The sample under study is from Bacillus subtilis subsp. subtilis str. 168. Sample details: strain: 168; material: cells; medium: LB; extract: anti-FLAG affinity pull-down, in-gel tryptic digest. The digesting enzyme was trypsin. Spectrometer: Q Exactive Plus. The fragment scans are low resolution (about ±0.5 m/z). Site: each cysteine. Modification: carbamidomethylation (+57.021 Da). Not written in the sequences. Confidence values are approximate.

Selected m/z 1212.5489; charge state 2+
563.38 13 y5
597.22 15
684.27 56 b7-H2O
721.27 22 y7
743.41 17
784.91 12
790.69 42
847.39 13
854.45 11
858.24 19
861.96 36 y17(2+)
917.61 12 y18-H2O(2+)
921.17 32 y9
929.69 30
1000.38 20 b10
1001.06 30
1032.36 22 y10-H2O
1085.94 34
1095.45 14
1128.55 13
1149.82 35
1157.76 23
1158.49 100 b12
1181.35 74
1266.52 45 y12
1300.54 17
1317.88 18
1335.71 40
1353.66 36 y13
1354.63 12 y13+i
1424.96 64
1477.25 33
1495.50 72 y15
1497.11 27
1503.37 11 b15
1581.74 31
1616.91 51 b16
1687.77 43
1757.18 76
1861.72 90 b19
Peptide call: (pyro)-QISSSSEQVAASSEELSASAEESK
Chance of being right: 0.90
Mods: cyclisation to pyroglutamate on the N-terminus | Molecular formula: C97H158N26O46 | Calculated mass: 2423.0824 Da | Precursor mass error: +0.4 ppm | Explained intensity: 46% | Backbone bonds with an ion: 9 of 23 | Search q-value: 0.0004 | Protein: Putative methyl-accepting chemotaxis protein YoaH (yoaH, C0SP89) | Position in protein: 257-280 | Measured neutral mass: 2423.083 Da | Residues whose order the peaks leave open: Q1-E7, Q8-V9, S13-E15, A18-S19, A20-K24